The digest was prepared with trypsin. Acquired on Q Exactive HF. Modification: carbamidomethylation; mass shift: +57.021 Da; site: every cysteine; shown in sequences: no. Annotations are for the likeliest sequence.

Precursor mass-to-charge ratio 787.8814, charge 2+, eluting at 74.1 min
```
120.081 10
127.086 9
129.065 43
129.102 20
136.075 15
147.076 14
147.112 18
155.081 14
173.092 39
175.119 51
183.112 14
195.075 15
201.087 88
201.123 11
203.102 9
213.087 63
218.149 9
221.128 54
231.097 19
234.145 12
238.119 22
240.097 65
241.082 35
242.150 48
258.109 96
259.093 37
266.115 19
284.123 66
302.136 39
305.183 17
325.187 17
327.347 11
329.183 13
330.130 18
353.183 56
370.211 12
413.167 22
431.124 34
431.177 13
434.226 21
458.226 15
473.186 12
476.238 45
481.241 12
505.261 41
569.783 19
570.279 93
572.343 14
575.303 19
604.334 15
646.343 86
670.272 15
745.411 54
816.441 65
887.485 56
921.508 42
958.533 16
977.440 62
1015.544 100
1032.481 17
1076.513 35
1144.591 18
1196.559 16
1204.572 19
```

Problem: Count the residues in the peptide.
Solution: Its length is 16 residues.

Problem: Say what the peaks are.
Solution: 1015.54 y11, 258.11 int(EGA), 646.34 y6, 284.12 b3-H2O, 240.10 int(EGA-H2O), 816.44 y8, 213.09 b2-H2O, 887.49 y9, 745.41 y7, 242.15 int(AAV), 476.24 y4, 302.14 b3, 413.17 b4-H2O, 129.10 y1-H2O, 231.10 b2, 575.30 y5, 147.11 y1, 1144.59 y12, 330.13 int(AEE), 958.53 y10, 670.27 b7-H2O, 458.23 y4-H2O, 329.18 y3-H2O, 431.18 b4, 201.12 y2-NH3, 218.15 y2, 203.10 a2

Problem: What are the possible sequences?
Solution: ETAEEGAAAVAVEEAK (prob. 0.99)

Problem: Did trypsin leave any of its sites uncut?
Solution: The peptide contains none.